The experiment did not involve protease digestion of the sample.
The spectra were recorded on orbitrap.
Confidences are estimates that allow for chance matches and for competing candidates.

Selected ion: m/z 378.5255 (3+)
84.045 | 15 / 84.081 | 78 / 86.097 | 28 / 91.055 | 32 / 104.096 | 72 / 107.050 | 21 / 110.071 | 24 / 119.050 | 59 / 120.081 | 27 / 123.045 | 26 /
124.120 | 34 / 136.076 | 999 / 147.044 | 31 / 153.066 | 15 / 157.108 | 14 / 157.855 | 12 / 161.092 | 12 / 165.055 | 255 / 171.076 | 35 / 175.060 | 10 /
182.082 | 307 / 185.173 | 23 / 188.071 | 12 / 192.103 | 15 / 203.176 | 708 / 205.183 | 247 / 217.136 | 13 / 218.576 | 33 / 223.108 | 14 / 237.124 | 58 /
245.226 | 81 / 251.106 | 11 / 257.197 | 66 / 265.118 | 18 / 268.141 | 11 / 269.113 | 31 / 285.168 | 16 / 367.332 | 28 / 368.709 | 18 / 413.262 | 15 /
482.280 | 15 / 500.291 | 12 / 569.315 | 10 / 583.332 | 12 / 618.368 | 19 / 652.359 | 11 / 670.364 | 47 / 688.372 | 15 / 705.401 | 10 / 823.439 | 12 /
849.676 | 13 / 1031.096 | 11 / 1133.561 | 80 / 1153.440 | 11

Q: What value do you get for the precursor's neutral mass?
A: Take the m/z, subtract 1.00728, multiply what remains by 3, and you get 1132.555 Da.

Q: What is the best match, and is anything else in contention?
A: RQKSTYTSY
Probability: 99%
Competing matches: none close

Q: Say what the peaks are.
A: 84.05 imm Q-17, 84.08 imm K-17, 136.08 imm Y, 182.08 y1, 251.11 y2-18, 268.14 b2-17, 269.11 y2, 285.17 b2, 413.26 b3, 482.28 b4-18, 500.29 b4, 583.33 b5-18, 1133.56 precursor

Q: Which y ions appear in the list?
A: y1 and y2.

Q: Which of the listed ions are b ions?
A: b2, b3 and b4.